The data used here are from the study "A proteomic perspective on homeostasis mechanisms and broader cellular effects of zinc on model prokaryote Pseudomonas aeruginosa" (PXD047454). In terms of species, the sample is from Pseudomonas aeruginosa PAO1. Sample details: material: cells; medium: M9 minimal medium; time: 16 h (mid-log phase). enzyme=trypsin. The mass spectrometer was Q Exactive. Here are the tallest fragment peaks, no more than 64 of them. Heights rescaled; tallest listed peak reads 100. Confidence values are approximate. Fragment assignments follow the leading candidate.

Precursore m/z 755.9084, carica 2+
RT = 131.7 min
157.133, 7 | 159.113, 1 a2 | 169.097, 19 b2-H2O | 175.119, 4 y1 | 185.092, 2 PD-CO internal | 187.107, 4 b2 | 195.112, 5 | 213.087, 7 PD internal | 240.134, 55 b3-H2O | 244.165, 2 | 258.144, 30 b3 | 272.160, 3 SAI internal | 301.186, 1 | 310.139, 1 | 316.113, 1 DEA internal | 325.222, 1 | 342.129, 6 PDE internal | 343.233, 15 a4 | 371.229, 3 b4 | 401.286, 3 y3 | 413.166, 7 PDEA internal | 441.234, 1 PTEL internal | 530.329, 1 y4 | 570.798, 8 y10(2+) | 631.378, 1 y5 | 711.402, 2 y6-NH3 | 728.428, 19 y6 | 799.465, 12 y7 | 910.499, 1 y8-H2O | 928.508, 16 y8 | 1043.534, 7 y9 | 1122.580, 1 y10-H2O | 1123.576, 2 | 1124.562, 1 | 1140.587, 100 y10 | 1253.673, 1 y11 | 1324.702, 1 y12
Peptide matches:
1. VSAIPDEAPTELLR (99%)
Mass error: -1.1 ppm
Explained intensity: 94%
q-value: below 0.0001
From protein: Solute-binding protein family 3/N-terminal domain-containing protein (PA3313, Q9HYT1)
Organism: Pseudomonas aeruginosa
Residues the ladder does not order: V1-S2